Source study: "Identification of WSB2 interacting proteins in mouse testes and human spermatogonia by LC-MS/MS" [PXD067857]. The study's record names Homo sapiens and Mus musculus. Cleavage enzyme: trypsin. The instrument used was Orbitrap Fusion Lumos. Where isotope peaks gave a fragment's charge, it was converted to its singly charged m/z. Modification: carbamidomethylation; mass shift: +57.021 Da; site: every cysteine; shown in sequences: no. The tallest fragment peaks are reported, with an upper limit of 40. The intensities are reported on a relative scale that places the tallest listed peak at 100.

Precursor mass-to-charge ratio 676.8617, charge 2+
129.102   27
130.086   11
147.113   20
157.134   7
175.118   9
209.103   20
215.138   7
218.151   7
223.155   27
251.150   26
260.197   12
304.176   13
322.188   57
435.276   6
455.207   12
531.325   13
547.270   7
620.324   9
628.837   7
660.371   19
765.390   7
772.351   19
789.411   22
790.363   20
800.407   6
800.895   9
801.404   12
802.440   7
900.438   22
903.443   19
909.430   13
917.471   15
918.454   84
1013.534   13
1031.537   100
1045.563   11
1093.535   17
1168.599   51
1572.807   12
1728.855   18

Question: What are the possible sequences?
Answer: LAHLEEERDLK
Conf.: 99%

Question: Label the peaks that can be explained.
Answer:
147.11 y1
260.20 y2
531.33 y4
660.37 y5
789.41 y6
918.45 y7
1031.54 y8
1168.60 y9
620.32 y10²⁺
322.19 b3
435.28 b4
1093.54 b9
547.27 b9²⁺
129.10 y1-H2O
130.09 y1-NH3
900.44 y7-H2O
1013.53 y8-H2O
304.18 b3-H2O
157.13 a2
209.10 int(AH)
223.16 int(HL-CO)
251.15 int(HL)